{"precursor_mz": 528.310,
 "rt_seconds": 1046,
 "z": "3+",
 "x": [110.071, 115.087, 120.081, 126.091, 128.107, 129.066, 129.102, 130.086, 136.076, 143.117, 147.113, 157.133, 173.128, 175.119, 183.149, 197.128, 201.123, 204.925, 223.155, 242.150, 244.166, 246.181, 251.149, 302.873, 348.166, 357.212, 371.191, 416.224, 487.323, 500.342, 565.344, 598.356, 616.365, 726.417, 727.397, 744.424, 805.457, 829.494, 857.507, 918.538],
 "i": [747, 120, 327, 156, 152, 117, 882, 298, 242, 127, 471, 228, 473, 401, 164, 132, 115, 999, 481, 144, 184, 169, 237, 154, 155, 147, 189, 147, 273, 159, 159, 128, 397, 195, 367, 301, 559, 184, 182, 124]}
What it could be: {"(+42.01)-KKVEAQLQELQVK": "low, 55%", "K(+42.01)KVEAQLQELQVK": "very low, 10%", "KK(+42.01)VEAQLQELQVK": "very low, 5%"}
Fragment matches, taking the likeliest candidate: 147.113 is y1 | 246.181 is y2 | 487.323 is y4 | 244.166 is y4++ | 616.365 is y5 | 744.424 is y6 | 857.507 is y7 | 598.356 is b5 | 726.417 is b6 | 129.102 is y1-H2O | 130.086 is y1-NH3 | 357.212 is y3-NH3 | 727.397 is y6-NH3 | 143.117 is a1 | 371.191 is LQE internal

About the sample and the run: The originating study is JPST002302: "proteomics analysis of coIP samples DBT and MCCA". This one is from Mus musculus. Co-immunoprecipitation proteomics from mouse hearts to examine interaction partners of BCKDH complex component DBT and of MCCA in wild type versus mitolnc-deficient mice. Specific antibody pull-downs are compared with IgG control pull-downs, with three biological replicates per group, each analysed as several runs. Conditions of this sample: genotype: wild type; treatment: IgG control pull-down. Enzyme: trypsin. Acquisition details: instrument Q Exactive, fragmentation HCD.